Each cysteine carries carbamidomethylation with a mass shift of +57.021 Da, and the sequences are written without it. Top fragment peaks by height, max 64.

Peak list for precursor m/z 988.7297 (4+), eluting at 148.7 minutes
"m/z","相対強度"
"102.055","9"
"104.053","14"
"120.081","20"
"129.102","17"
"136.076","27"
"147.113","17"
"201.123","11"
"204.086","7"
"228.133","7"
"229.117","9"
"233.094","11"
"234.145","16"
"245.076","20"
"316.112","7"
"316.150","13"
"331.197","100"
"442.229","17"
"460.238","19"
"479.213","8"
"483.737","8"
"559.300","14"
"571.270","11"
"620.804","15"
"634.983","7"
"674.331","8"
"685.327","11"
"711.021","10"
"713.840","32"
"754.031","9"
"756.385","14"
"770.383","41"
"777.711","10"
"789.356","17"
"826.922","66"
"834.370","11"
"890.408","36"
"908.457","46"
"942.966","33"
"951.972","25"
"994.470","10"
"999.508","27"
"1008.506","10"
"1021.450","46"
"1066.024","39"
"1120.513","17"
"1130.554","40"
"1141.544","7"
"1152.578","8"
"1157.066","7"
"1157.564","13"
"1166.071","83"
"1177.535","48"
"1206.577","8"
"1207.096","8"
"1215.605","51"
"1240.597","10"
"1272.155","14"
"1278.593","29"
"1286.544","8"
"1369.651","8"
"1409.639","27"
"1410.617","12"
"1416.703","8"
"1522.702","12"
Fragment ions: 102.055 a1, 104.053 immonium M, 120.081 immonium F, 129.102 y1-H2O, 136.076 immonium Y, 147.113 y1, 201.123 int(SL), 229.117 int(VE), 233.094 int(MT), 234.145 y2, 245.076 int(DE), 316.112 int(DEA), 316.150 int(SLD), 331.197 y3, 442.229 y4-H2O, 460.238 y4, 479.213 int(YSLD), 559.300 y5, 571.270 b9^2, 620.804 b10^2, 634.983 b16^3, 674.331 y6, 685.327 b11^2, 711.021 b18^3, 713.840 b12^2, 754.031 b19^3, 770.383 b13^2, 777.711 b20^3, 789.356 y7, 826.922 b14^2, 890.408 y8, 908.457 b15^2, 942.966 b16-H2O^2, 951.972 b16^2, 994.470 b8, 999.508 b17-H2O^2, 1008.506 b17^2, 1021.450 y9, 1066.024 b18^2, 1120.513 y10, 1130.554 b19^2, 1141.544 b9, 1157.066 b20-H2O^2, 1157.564 b20-NH3^2, 1166.071 b20^2, 1177.535 y11, 1206.577 b21-H2O^2, 1207.096 y22^2, 1215.605 b21^2, 1240.597 b10, 1272.155 b22^2, 1278.593 y12, 1369.651 b11, 1409.639 y13, 1416.703 b25^2, 1522.702 y14
Peptide: ESQRLENHFVEGLLYSLDEAVIMTGVMTDDVEPSK
Estimated confidence: 99%
Calculated mass: 3950.8918 Da
Error: -0.5 ppm
Intensity explained: 94%
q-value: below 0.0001
Protein match: Delta(24)-sterol reductase (Dhcr24, Q8VCH6)
Precursor neutral mass: 3950.890 Da
Order not shown by the fragments: E1-H8

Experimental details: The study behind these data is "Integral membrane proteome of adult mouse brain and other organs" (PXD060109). Organism: Mus musculus. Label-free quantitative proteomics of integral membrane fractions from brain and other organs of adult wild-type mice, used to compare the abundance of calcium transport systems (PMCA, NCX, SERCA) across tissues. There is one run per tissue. Sample details: genotype: wild type; material: kidney; extract: integral membrane fraction (carbonate-extracted); time: adult. Digestion was done with trypsin.